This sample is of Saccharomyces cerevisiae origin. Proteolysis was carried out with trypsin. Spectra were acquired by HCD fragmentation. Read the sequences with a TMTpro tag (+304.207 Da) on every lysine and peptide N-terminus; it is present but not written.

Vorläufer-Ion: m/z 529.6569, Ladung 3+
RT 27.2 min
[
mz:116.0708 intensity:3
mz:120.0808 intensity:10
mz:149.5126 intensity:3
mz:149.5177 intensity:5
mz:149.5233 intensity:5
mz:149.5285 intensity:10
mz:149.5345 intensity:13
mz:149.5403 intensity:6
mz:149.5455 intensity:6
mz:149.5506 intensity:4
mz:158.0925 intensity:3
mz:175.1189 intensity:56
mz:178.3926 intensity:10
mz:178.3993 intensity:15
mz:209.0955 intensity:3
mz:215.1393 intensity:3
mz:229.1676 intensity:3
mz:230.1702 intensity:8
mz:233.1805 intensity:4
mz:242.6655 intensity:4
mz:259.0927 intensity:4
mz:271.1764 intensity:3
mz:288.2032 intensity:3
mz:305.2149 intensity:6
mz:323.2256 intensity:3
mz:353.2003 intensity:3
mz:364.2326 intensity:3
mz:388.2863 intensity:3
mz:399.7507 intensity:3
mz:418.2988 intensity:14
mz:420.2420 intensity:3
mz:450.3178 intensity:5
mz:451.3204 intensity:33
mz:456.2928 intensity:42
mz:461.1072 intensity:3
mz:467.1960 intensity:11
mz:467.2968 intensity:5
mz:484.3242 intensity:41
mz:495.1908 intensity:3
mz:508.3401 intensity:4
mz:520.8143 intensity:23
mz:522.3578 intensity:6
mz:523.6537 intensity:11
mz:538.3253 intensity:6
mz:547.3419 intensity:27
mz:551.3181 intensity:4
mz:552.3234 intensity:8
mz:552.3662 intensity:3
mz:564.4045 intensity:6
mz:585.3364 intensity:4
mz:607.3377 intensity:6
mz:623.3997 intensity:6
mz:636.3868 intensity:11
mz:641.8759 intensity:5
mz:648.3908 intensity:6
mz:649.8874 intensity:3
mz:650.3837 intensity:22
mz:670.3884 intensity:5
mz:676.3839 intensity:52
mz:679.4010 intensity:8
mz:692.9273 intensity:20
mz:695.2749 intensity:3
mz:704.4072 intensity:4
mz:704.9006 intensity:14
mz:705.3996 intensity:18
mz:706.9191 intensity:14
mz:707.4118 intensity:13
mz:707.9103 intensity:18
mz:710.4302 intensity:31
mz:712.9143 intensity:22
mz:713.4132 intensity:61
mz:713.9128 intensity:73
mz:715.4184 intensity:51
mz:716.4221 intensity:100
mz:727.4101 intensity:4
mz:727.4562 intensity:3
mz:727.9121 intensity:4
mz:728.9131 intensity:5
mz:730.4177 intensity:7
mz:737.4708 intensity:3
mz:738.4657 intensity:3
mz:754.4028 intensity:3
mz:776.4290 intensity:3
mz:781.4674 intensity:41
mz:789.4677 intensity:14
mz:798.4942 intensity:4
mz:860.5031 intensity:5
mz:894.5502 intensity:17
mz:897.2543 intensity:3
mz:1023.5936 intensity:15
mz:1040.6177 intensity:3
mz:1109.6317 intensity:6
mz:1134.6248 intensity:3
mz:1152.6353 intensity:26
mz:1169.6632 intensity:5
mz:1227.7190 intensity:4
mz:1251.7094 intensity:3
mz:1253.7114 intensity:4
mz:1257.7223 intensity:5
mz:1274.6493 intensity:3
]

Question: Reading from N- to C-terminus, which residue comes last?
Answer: R, that is, arginine.

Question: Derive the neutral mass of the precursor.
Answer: 1585.949 Da, i.e. (m/z − 1.00728) × 3.

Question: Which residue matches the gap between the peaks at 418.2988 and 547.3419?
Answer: The observed gap, 129.0431, agrees with the residue mass of glutamate (E), 129.0426.

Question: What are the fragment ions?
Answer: 175.1189 = y1+, 288.2032 = y2+, 484.3242 = y4+, 242.6655 = y4++, 727.4562 = y6+, 364.2326 = y6++, 798.4942 = y7+, 399.7507 = y7++, 456.2928 = y8++, 1040.6177 = y9+, 520.8143 = y9++, 1169.6632 = y10+, 585.3364 = y10++, 418.2988 = b1+, 547.3419 = b2+, 676.3839 = b3+, 789.4677 = b4+, 860.5031 = b5+, 552.3234 = b7++, 650.3837 = b9++, 706.9191 = b10++, 158.0925 = y1-NH3+, 271.1764 = y2-NH3+, 467.2968 = y4-NH3+, 623.3997 = y5-NH3+, 710.4302 = y6-NH3+, 781.4674 = y7-NH3+, 894.5502 = y8-NH3+, 1023.5936 = y9-NH3+, 1152.6353 = y10-NH3+, 641.8759 = b9-NH3++, 648.3908 = a3+, 523.6537 = parent-H2O+++, 259.0927 = internal EE, 305.2149 = cleaved tag

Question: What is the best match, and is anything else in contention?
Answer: LEELASRPVIR (confidence 0.99)

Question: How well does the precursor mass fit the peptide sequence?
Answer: Expected m/z 529.6565; deviation +0.8 ppm.

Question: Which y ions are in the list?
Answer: y1, y2, y4, y6, y7, y8, y9 and y10.

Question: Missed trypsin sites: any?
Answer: None were missed.